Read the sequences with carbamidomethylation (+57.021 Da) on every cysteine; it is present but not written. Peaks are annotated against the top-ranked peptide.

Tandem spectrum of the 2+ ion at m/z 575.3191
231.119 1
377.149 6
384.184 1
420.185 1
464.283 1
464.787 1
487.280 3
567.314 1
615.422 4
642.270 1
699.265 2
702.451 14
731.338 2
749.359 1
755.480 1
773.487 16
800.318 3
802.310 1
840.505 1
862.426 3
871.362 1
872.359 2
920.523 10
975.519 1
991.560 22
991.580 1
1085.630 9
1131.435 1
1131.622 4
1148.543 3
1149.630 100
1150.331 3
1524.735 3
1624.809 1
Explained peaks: {"377.15": "b4", "487.28": "y8-H2O++", "615.42": "y4", "702.45": "y5", "731.34": "b7-H2O", "755.48": "y6-H2O", "773.49": "y6", "862.43": "b8", "920.52": "y7", "975.52": "b9", "991.56": "y8", "1149.63": "prec"}
Peptide call: SAAM(ox)ASK(hib)IIR (fairly high)
PTMs: oxidation on M4 and hydroxyisobutyrylation on K7; Formula: C48H88N14O16S; Calculated monoisotopic mass: 1148.6223 Da; Intensity explained: 80%; Bonds covered: 7 of 9; Neutral mass: 1148.624 Da; Order taken from the database: S1-A2, K7-I8

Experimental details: The biological material was derived from Mus musculus. Conditions of this sample: material: kidney. Protease used: trypsin. Instrument of acquisition: timsTOF Pro. Fragment peaks have been charge-reduced to 1+ wherever their charge could be determined.